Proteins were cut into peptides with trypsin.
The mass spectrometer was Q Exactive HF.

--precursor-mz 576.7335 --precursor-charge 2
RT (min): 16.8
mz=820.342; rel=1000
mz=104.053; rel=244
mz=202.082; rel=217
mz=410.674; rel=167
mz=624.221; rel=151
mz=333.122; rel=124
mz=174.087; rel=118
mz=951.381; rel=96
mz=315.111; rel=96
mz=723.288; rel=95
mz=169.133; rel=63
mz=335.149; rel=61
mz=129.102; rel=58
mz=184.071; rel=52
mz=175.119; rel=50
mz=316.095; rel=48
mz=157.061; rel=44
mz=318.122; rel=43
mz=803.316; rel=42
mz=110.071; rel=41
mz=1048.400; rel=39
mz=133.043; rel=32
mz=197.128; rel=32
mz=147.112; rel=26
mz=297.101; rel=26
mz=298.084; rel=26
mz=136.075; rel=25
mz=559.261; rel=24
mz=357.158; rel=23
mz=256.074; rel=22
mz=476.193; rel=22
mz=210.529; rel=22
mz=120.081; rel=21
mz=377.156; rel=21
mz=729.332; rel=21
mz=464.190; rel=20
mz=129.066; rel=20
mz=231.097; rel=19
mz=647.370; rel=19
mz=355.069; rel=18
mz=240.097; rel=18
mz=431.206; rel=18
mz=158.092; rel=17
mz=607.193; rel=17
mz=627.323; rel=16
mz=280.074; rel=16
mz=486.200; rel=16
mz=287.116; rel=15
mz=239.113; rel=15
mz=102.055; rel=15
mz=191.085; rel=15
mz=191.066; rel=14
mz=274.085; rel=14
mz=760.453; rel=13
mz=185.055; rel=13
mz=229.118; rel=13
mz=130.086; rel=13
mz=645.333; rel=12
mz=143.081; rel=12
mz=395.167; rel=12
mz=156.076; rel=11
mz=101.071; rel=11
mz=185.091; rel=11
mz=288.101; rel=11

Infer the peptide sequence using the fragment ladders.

Since the precursor at m/z 576.7335 has charge 2+, its neutral mass is 1151.452 Da.

The y series goes from the C-terminus, and its starting value is water plus a proton (19.018):
y1 175.119: +156.101 = R
y2 335.149: +160.030 = C(+57.02)
y3 464.190: +129.041 = E
y4 624.221: +160.031 = C(+57.02)
y5 723.288: +99.067 = V
y6 820.342: +97.054 = P
y7 951.381: +131.039 = M
Taking the last y ion from MH+ leaves 201.08 = possibly N + S (order not shown)

Starting from a proton (1.007), the b series reads from the N-terminus:
b2 202.082: +201.075 = possibly N + S (order not shown)
b3 333.122: +131.040 = M

So far the sequence reads (201.075 Da)MPVC(cam)EC(cam)R, with masses in place of the unread parts.

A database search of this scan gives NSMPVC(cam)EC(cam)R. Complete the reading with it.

Gap 201.075 -> NS (201.075)
Whole peptide: calculated 1151.452 Da, measured 1151.452.

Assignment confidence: secure
Annotation:
  102.055 immonium E
  104.053 immonium M
  133.043 immonium C(cam)
  158.092 y1-NH3+
  169.133 internal PV-CO
  174.087 a2+
  175.119 y1+
  184.071 b2-H2O+
  185.055 b2-NH3+
  197.128 internal PV
  202.082 b2+
  315.111 b3-H2O+
  316.095 b3-NH3+
  318.122 y2-NH3+
  333.122 b3+
  335.149 y2+
  357.158 internal PVC(cam)
  410.674 y6++
  464.190 y3+
  476.193 y7++
  486.200 internal PVC(cam)E
  607.193 y4-NH3+
  624.221 y4+
  723.288 y5+
  803.316 y6-NH3+
  820.342 y6+
  951.381 y7+